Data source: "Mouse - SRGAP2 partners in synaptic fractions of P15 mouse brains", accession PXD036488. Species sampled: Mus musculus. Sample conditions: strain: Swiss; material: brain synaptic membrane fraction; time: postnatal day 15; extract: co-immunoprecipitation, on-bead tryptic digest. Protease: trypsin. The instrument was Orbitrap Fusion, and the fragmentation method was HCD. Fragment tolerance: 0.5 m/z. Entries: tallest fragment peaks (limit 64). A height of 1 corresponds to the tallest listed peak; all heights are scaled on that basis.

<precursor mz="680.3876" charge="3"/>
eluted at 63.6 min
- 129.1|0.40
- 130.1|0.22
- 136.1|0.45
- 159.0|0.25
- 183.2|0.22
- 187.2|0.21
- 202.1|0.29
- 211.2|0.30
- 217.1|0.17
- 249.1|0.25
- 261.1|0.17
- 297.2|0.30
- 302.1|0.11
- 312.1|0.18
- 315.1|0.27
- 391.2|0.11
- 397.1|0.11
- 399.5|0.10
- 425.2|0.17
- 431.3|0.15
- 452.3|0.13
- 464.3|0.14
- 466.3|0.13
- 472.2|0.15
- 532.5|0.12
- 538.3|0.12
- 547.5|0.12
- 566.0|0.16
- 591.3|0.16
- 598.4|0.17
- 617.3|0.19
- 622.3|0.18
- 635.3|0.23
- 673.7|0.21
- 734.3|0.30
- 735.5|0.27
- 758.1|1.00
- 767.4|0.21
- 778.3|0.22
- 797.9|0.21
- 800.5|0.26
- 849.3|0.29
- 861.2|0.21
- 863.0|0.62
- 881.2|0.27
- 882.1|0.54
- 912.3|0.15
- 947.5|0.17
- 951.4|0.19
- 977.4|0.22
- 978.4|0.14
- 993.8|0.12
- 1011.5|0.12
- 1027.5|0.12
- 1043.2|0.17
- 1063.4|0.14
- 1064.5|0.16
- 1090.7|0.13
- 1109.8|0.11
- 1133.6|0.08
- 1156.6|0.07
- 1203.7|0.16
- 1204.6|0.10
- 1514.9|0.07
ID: NSIPIPTIIIKAPSTSSSGR (prob. 99%)
Modified residues: none | Elemental formula: C89H155N25O29 | Precursor error: -0.6 ppm | Explained intensity: 33% | Cleavages seen: 10 of 19 | Protein match: SH3 and multiple ankyrin repeat domains protein 1 (Shank1, D3YZU1) | Residues: 1158-1177
Explained peaks: 202.1 b2; 297.2 b3-H2O; 302.1 y3-NH3; 315.1 b3; 425.2 y9++; 622.3 b6; 758.1 y15++; 778.3 y8; 849.3 y9; 861.2 b17++; 863.0 y17++; 977.4 y10; 978.4 y10 isotope; 1090.7 y11; 1203.7 y12; 1204.6 y12 isotope; 1514.9 y15